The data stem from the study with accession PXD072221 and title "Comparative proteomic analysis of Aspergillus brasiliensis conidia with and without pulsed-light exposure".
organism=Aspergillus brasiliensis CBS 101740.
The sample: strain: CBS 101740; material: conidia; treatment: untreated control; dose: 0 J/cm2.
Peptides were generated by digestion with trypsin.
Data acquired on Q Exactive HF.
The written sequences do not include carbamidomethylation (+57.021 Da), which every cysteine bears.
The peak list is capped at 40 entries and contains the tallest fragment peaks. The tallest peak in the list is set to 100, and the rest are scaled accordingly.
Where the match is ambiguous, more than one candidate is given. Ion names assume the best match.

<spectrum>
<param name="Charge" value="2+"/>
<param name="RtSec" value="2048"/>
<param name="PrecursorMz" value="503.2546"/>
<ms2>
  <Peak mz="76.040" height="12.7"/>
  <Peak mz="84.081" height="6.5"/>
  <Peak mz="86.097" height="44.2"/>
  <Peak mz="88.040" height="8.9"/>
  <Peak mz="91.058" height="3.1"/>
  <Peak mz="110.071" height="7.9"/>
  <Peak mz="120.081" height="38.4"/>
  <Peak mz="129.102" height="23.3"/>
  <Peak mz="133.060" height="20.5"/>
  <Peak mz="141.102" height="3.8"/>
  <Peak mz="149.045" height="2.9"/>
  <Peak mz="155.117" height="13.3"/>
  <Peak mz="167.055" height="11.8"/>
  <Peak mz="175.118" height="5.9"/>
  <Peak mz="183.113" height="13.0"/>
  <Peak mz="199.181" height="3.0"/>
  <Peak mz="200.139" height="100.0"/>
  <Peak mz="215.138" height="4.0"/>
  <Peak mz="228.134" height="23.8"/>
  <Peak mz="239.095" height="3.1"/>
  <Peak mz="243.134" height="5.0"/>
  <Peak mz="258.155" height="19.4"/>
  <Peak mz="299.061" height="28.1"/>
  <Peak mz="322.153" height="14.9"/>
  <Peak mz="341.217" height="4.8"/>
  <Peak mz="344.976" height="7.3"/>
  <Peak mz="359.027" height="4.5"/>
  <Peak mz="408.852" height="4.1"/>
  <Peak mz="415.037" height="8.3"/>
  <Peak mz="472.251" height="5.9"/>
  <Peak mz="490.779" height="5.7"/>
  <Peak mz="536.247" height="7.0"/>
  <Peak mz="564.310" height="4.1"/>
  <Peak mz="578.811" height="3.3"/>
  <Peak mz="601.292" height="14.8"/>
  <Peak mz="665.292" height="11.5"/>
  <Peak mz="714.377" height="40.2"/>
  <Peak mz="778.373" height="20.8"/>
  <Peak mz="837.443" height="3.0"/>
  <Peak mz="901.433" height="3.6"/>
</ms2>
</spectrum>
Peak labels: 86.097: imm L/I; 88.040: imm D; 175.118: y1; 200.139: a2; 215.138: LE-28 internal; 228.134: b2; 243.134: LE internal; 258.155: y2-64; 322.153: y2; 341.217: b3; 472.251: y4-64; 536.247: y4; 601.292: y5-64; 665.292: y5; 714.377: y6-64; 778.373: y6
Matches:
  NILEVDM(+15.99)R | 99%
PTMs: oxidation on M7
Molecular formula: C41H72N12O15S
Calculated monoisotopic mass: 1004.4961 Da
Share of listed intensity explained: 58%
Bond coverage: 5 of 7
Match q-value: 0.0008
From protein: Hyaluronan/mRNA-binding protein domain-containing protein (ASPBRDRAFT_51804, A0A1L9UWQ5)
Residues: 235-242
Organism: Aspergillus brasiliensis